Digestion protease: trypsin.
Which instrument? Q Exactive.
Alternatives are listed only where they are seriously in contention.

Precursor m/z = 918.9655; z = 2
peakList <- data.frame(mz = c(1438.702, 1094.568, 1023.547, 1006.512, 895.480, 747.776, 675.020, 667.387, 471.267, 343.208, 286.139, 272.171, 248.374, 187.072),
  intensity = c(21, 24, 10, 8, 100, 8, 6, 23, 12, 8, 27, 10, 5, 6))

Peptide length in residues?
It has 18 residues.

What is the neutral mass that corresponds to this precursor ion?
1835.916 Da, from (m/z − 1.00728) × 2.

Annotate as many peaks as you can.
187.072 b2, 272.171 y2, 286.139 b3, 343.208 y3, 471.267 y5, 667.387 y7, 895.480 y9, 1006.512 y10-NH3, 1023.547 y10, 1094.568 y11, 1438.702 y14

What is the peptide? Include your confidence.
GEVLSEQAQPMPVGAAPR
Probability: 99%

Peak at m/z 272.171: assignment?
The peak at m/z 272.171 is the ion y2, which here means the last 2 residues (PR), charge 1+.